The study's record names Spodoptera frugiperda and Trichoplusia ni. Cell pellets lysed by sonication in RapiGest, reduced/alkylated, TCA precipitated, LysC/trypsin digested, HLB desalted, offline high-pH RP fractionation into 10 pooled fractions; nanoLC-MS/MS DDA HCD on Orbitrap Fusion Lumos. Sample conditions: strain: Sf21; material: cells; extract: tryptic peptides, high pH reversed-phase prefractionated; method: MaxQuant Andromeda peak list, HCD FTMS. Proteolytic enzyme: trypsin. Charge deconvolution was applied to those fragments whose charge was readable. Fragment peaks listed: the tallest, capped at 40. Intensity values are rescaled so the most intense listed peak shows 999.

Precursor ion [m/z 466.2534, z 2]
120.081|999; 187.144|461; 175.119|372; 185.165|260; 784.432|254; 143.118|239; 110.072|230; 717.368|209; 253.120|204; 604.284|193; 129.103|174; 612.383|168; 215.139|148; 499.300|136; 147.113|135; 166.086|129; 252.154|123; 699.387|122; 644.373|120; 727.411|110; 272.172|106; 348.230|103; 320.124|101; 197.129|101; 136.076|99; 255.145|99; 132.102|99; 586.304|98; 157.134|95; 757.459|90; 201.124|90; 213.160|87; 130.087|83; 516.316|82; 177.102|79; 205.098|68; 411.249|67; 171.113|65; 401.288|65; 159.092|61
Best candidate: FGDLNLPR
Assignment confidence: 99%
Modified residues: none
Elemental formula: C42H66N12O12
Calculated monoisotopic mass: 930.4923 Da
Error: -0.1 ppm
Share of listed intensity explained: 38%
Cleavage: one end was not made by the enzyme
Residues whose order the peaks leave open: N5-L6
Interpreted peaks:
  120.081 imm(F)
  175.119 y1
  177.102 a2
  205.098 b2
  255.145 y2-NH3
  272.172 y2
  320.124 b3
  499.300 y4
  612.383 y5
  727.411 y6
  784.432 y7